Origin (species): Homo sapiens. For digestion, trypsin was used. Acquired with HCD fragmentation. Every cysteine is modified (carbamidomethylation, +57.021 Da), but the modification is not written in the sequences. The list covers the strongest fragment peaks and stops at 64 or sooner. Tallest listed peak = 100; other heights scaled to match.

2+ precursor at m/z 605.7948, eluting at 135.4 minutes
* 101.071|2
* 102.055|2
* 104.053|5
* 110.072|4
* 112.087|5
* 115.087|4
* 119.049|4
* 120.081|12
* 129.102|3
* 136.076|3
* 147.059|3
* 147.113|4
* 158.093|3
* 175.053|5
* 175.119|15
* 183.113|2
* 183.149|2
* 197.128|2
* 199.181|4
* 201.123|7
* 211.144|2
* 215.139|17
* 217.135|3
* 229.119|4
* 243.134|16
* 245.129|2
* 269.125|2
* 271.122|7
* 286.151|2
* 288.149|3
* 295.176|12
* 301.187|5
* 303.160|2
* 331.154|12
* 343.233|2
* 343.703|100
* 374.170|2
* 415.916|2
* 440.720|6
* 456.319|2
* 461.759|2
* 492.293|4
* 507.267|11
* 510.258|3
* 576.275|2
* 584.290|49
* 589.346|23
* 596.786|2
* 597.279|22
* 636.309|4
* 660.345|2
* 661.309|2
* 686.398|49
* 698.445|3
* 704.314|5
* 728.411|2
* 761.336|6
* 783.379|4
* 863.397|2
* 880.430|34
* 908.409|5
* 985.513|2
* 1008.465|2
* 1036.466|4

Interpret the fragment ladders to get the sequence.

Converting the precursor at m/z 605.7948 (2+) to neutral mass gives 1209.575 Da.

In the y series, reading runs from the C-terminus and begins at water plus a proton (19.018):
y1 175.119: +156.101 = R
y? 507.267: +332.148 = a stretch of undetermined residues
y? 636.309: +129.042 = E
y? 783.379: +147.070 = F
y? 880.430: +97.051 = P
Remainder from the last y ion to MH+: 330.15 = a stretch of undetermined residues

Reading the b ions from the N-terminus, with a proton (1.007) as the start:
b? 175.053: +174.046 = maybe S + S
b? 331.154: +156.101 = R
b? 704.314: +373.160 = a stretch of undetermined residues
b? 761.336: +57.022 = G
b? 908.409: +147.073 = F
b? 1036.466: +128.057 = Q
Mass difference, last b ion to MH+ minus H2O: 156.11 = R

Combined: <gap 174.046>RPFEGFQR. These steps give only the mass of each gap.

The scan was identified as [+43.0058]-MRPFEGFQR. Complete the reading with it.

[+43.0058]-M accounts for the 174.046 gap (calc. 174.046).
Its calculated mass is 1209.571 Da, and the precursor gives 1209.575.

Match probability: 99%
Fragment ions:
ion	m/z
y1	175.119
y4	507.267
y5	636.309
y6	783.379
y7	880.430
y7 2+	440.720
b1	175.053
b2	331.154
b5	704.314
b6	761.336
b7	908.409
b8	1036.466
y1-NH3	158.093
y2-NH3	286.151
y7-NH3	863.397
y8-NH3 2+	510.258
a1	147.059
a2	303.160
a8	1008.465
precursor-H2O 2+	596.786
precursor-NH3 2+	597.279
int PFE	374.170
imm. Q	101.071
imm. E	102.055
imm. M	104.053
imm. R-NH3	112.087
imm. F	120.081